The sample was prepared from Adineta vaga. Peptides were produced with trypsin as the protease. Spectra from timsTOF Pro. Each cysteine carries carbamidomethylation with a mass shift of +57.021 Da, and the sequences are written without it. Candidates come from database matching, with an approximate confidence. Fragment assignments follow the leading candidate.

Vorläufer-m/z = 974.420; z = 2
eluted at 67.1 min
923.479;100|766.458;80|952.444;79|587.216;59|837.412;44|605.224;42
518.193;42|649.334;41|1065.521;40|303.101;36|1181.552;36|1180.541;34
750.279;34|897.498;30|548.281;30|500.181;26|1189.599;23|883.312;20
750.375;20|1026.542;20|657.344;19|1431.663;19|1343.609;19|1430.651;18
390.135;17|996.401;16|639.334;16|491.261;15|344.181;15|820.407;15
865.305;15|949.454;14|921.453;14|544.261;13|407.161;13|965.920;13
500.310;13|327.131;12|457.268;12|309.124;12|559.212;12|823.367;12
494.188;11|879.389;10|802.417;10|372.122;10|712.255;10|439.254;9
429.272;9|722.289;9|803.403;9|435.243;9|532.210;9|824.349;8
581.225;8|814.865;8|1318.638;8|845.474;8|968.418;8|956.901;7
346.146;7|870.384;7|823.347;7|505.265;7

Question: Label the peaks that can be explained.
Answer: 491.261 is y4, 548.281 is y5, 649.334 is y6, 750.375 is y7, 837.412 is y8, 952.444 is y9, 1065.521 is y10, 1180.541 is y11, 1343.609 is y12, 1430.651 is y13, 823.367 is y15++, 303.101 is b2, 390.135 is b3, 518.193 is b4, 605.224 is b5, 883.312 is b7, 996.401 is b8, 814.865 is y15-NH3++, 879.389 is y16-NH3++, 372.122 is b3-H2O, 500.181 is b4-H2O, 587.216 is b5-H2O, 750.279 is b6-H2O, 865.305 is b7-H2O, 965.920 is precursor-NH3++, 494.188 is internal QSYD, 1181.552 is y11 isotope, 1431.663 is y13 isotope

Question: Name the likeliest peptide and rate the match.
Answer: [Acetyl]-MESQSYDIDSTTGGWTK (confidence 0.99)

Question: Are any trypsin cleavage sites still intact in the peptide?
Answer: The peptide contains none.

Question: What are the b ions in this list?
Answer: b2, b3, b4, b5, b7 and b8.

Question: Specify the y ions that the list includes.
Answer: y4, y5, y6, y7, y8, y9, y10, y11, y12, y13 and y15.

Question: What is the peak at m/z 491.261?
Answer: The peak at m/z 491.261 comes from y4, that is, the last 4 residues (GWTK), charge 1+.